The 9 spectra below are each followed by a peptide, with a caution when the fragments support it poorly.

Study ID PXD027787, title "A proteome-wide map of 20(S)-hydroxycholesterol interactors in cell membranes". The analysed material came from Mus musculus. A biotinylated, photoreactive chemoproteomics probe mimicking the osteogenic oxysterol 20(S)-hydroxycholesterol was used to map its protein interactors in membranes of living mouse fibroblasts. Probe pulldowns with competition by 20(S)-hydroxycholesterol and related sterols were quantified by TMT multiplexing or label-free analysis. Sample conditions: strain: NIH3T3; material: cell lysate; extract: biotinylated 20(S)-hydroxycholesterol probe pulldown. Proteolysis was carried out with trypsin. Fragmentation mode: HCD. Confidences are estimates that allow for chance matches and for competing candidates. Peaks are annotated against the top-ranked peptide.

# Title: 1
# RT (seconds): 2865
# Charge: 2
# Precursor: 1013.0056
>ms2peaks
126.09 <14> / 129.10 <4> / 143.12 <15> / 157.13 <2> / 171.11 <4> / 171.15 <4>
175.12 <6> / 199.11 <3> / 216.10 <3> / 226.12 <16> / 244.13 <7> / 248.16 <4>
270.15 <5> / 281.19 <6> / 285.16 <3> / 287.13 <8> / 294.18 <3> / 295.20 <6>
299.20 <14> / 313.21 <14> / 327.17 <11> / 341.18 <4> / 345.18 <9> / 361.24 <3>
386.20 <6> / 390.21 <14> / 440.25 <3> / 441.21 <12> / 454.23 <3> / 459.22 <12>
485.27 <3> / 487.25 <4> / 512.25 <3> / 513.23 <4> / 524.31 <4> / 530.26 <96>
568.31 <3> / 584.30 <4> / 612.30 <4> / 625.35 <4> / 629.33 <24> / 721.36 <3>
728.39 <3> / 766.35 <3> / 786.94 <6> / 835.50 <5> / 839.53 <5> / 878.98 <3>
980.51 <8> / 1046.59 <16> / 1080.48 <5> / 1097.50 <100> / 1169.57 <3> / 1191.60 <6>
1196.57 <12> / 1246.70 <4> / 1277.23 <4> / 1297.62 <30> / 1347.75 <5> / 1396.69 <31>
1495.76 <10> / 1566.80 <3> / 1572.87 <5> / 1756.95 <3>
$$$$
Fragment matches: y1 at 175.12; y3 at 390.21; y6 at 766.35; y9 at 1097.50; y10 at 1196.57; y11 at 1297.62; y12 at 1396.69; y13 at 1495.76; y14 at 1566.80; b2 at 244.13; b3 at 345.18; b4 at 459.22; b5 at 530.26; b6 at 629.33; b7 at 728.39; y9-NH3 at 1080.48; b2-H2O at 226.12; b3-H2O at 327.17; b4-H2O at 441.21; b5-H2O at 512.25; b5-NH3 at 513.23; b6-NH3 at 612.30; int. AV-CO at 143.12; int. AV at 171.11; int. TN at 216.10; int. NAV at 285.16; int. TNA at 287.13; int. VTNA at 386.20
Sequence: (carb)-TVTNAVVTVPAYFNDSQR - fairly high, 90%
Calculated monoisotopic mass: 2023.9963 Da
Cleavages seen: 11 of 17
Residues whose order the peaks leave open: T1-V2, P10-Y12, F13-D15, S16-Q17

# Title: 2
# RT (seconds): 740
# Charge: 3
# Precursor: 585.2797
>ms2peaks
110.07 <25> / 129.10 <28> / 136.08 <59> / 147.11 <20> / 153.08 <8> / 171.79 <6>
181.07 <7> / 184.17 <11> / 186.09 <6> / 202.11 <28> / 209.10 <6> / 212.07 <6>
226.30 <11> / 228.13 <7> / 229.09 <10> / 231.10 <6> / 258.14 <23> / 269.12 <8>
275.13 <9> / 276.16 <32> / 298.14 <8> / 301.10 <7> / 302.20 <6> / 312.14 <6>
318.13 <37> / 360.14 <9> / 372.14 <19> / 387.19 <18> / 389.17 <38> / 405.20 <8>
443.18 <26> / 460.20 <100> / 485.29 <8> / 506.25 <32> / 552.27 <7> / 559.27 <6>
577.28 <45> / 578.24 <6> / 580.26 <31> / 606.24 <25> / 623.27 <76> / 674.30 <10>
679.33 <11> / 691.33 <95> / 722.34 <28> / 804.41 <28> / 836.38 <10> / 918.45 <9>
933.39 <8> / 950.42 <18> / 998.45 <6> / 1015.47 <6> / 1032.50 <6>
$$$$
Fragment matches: y1 at 147.11; y2 at 276.16; y3 at 405.20; y4 at 506.25; y5 at 577.28; y6 at 691.33; y7 at 804.41; y8 at 918.45; y9 at 1032.50; b1 at 181.07; b2 at 318.13; b3 at 389.17; b4 at 460.20; b5 at 623.27; b5^2+ at 312.14; b6 at 722.34; b7 at 836.38; b8 at 950.42; y1-H2O at 129.10; y2-H2O at 258.14; y3-H2O at 387.19; y5-H2O at 559.27; y6-NH3 at 674.30; y9-NH3 at 1015.47; b8-NH3 at 933.39; a1 at 153.08; int. NA at 186.09; int. HA at 209.10; int. NL at 228.13; int. NN at 229.09; int. TE at 231.10; int. TEE at 360.14; imm(H) at 110.07; imm(Y) at 136.08
Sequence: (carb)-HHAAYVNNLNATEEK - fairly high, 90%
Calculated monoisotopic mass: 1752.8180 Da
Cleavages seen: 14 of 14
Residues whose order the peaks leave open: none

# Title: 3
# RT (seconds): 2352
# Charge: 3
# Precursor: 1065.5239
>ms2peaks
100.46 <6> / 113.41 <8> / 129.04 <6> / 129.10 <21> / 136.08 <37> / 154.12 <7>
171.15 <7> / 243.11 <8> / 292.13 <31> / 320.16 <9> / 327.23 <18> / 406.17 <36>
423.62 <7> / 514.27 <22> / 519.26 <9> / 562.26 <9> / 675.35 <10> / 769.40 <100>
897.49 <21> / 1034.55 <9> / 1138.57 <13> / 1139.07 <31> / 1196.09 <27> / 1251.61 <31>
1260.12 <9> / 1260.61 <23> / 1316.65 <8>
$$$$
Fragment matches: y5 at 514.27; y8 at 769.40; y9 at 897.49; y10 at 1034.55; y23^2+ at 1139.07; y25^2+ at 1260.61; b2 at 320.16; b4 at 562.26; b5 at 675.35; y25-H2O^2+ at 1251.61; a1 at 129.10; int. QN at 243.11; int. YQ at 292.13; int. YQN at 406.17; int. YQNI at 519.26; imm(Y) at 136.08
Sequence: (carb)-IYQNIQDGSLDLDAAESGVQHKPSAPQGGR - very low, 35% or other - medium, 65%

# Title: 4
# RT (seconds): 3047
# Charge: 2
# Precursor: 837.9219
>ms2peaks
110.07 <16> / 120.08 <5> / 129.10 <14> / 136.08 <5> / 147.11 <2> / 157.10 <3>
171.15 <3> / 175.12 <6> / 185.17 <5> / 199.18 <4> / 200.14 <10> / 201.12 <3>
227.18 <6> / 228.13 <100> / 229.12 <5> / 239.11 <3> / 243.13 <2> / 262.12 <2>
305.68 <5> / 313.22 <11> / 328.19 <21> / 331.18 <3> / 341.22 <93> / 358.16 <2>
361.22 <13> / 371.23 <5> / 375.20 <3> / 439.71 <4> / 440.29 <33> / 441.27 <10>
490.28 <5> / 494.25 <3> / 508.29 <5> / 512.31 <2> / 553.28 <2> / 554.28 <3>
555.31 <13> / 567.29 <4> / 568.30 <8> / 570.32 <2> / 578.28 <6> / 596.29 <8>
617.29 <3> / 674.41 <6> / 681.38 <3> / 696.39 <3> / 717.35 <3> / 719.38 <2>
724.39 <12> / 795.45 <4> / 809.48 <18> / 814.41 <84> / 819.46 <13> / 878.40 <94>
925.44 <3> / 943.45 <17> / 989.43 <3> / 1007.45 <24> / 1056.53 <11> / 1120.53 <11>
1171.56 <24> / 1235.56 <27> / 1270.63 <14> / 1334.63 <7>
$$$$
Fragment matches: y1 at 175.12; y3 at 361.22; y8 at 878.40; y8^2+ at 439.71; y9 at 1007.45; y10 at 1120.53; y11 at 1235.56; y12 at 1334.63; b2 at 228.13; b3 at 341.22; b4 at 440.29; b5 at 555.31; y7-CH4SO at 717.35; y8-CH4SO at 814.41; y9-CH4SO at 943.45; y9-H2O at 989.43; y10-CH4SO at 1056.53; y11-CH4SO at 1171.56; y12-CH4SO at 1270.63; a2 at 200.14; a3 at 313.22; int. IL-CO at 199.18; int. DL-CO at 201.12; int. IL at 227.18; int. DL at 229.12; int. LE at 243.13; int. LVD at 328.19; int. DLE at 358.16
Sequence: (carb)-AILVDLEPGTM(ox)DSVR - fairly high, 85% or other - very low, 15%
Calculated monoisotopic mass: 1673.8294 Da
Cleavages seen: 8 of 14
Residues whose order the peaks leave open: A1-I2, P8-D12, S13-V14

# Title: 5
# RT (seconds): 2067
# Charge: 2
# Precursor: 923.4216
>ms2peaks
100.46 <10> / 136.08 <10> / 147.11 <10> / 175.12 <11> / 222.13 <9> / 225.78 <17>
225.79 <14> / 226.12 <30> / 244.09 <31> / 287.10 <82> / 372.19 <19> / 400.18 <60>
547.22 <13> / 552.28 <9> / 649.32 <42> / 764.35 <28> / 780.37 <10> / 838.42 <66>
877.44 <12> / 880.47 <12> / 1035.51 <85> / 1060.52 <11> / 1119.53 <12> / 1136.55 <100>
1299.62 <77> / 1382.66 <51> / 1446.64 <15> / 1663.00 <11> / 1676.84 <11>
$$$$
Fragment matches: y1 at 147.11; y4 at 649.32; y5 at 764.35; y6 at 877.44; y8 at 1035.51; y9 at 1136.55; y10 at 1299.62; y11 at 1446.64; y12^2+ at 780.37; b3 at 287.10; b4 at 400.18; b5 at 547.22; y9-NH3 at 1119.53; y11-CH4SO at 1382.66; a4 at 372.19; imm(Y) at 136.08
Sequence: (carb)-GADIM(ox)YTGTLDC(cam)WRK - fairly high, 90%
Calculated monoisotopic mass: 1844.8186 Da
Cleavages seen: 9 of 14
Residues whose order the peaks leave open: G1-D3, G8-T9, C12-R14

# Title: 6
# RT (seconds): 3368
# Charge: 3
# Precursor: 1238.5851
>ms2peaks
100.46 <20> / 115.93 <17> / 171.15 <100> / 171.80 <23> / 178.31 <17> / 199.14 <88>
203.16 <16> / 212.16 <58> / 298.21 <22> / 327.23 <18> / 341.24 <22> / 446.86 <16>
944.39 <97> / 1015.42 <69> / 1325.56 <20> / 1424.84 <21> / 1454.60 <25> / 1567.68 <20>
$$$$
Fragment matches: y7 at 944.39; y8 at 1015.42; y10 at 1325.56; y11 at 1454.60; y12 at 1567.68; b2 at 199.14; b3 at 298.21; a2 at 171.15
Sequence: VVVAENFDDIVNEEDKDVLIEFYAPWC(cam)GHC(cam)K as its M+3 isotope - low, 55% or other - low, 45%

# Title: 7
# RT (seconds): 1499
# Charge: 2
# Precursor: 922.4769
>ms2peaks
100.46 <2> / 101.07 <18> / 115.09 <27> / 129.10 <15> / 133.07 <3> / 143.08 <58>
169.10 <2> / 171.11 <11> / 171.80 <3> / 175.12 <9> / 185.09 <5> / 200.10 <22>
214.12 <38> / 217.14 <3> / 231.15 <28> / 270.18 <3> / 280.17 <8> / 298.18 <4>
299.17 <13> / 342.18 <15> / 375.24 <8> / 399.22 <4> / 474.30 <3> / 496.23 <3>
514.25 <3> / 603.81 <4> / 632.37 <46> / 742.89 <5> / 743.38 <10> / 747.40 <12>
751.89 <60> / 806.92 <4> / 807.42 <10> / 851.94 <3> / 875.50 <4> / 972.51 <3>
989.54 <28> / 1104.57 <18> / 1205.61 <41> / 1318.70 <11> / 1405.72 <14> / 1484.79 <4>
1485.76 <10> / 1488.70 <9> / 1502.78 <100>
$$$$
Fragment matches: y1 at 175.12; y3 at 375.24; y4 at 474.30; y6 at 632.37; y7 at 747.40; y8 at 875.50; y9 at 989.54; y10 at 1104.57; y11 at 1205.61; y12 at 1318.70; y13 at 1405.72; y14 at 1502.78; y14^2+ at 751.89; b1 at 143.08; b2 at 214.12; b3 at 342.18; y9-NH3 at 972.51; y14-NH3 at 1485.76; y14-H2O^2+ at 742.89; y14-NH3^2+ at 743.38; y15-H2O^2+ at 806.92; y15-NH3^2+ at 807.42; a1 at 115.09; int. PS at 185.09; int. AQ at 200.10; int. PSI-H2O at 280.17; int. PSI at 298.18; int. PSIT at 399.22; int. PSITD at 514.25; imm(Q) at 101.07
Sequence: (carb)-VAQPSITDNKDGTVTVR - fairly high, 90%
Calculated monoisotopic mass: 1842.9436 Da
Cleavages seen: 14 of 16
Residues whose order the peaks leave open: G12-T13, T15-V16

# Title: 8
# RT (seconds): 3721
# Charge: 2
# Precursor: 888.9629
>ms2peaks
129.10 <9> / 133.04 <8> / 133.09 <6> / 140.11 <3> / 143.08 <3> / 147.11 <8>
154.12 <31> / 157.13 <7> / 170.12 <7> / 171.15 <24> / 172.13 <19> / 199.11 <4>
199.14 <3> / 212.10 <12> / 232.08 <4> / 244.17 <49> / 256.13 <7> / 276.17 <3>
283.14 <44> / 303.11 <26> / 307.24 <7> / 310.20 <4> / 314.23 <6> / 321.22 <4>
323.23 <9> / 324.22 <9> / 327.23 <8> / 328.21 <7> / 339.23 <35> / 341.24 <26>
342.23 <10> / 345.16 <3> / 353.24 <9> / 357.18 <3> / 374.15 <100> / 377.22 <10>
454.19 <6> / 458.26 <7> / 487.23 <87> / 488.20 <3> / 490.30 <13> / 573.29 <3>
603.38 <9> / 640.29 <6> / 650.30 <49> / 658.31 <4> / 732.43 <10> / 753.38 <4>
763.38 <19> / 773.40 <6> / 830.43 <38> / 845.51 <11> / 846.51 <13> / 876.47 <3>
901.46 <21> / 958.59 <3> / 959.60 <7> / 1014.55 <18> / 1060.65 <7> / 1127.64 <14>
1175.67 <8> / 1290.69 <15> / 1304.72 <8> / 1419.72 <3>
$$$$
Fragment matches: y1 at 147.11; y2 at 244.17; y4 at 458.26; y5 at 573.29; y7 at 773.40; y8 at 830.43; y9 at 901.46; y10 at 1014.55; y11 at 1127.64; y12 at 1290.69; b1 at 143.08; b2 at 303.11; b3 at 374.15; b4 at 487.23; b5 at 650.30; b6 at 763.38; b7 at 876.47; y1-H2O at 129.10; int. C(cam)A at 232.08; int. C(cam)AL at 345.16; imm(C(cam)) at 133.04
Sequence: (carb)-VC(cam)ALYILAGTVDDVPK - fairly high, 90%
Calculated monoisotopic mass: 1775.9128 Da
Cleavages seen: 13 of 15
Residues whose order the peaks leave open: T10-V11, D13-V14

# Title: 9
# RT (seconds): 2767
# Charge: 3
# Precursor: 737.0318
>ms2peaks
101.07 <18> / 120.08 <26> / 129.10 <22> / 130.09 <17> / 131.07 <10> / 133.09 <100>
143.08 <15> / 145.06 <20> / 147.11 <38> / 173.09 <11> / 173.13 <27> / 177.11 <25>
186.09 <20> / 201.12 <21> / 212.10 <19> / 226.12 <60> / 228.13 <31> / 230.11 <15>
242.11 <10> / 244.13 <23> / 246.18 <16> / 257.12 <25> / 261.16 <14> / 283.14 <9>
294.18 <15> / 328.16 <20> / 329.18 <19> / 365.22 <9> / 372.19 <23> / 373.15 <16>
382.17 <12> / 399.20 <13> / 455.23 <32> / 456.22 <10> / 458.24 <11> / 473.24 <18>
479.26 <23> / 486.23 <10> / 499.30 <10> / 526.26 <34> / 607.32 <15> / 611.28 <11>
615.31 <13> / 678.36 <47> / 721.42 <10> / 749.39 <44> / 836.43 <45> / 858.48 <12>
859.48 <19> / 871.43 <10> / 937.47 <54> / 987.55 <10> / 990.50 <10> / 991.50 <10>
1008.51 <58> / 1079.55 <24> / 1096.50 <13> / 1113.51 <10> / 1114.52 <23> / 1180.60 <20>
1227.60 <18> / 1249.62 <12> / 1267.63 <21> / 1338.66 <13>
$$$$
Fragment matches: y1 at 147.11; y2 at 294.18; y3 at 365.22; y4 at 479.26; y5 at 607.32; y6 at 678.36; y7 at 749.39; y8 at 836.43; y9 at 937.47; y10 at 1008.51; y11 at 1079.55; y12 at 1180.60; y13 at 1267.63; y14 at 1338.66; b1 at 145.06; b2 at 244.13; b3 at 372.19; b4 at 473.24; b6 at 615.31; b9 at 871.43; y1-H2O at 129.10; y1-NH3 at 130.09; y10-H2O at 990.50; y13-H2O at 1249.62; b2-H2O at 226.12; b4-H2O at 455.23; b5-H2O at 526.26; b12-NH3 at 1113.51; int. AA at 143.08; int. TA at 173.09; int. AN at 186.09; int. QT-H2O at 212.10; int. VQ at 228.13; int. QT at 230.11; int. AAN at 257.12; int. AAAN at 328.16; int. VQT at 329.18; imm(Q) at 101.07; imm(F) at 120.08; y10-H2O M+1 at 991.50
Sequence: (carb)-TVQTAAANAASTAATSAAQNAFK - fairly high, 90%
Calculated monoisotopic mass: 2208.0771 Da
Cleavages seen: 19 of 22
Residues whose order the peaks leave open: A7-A9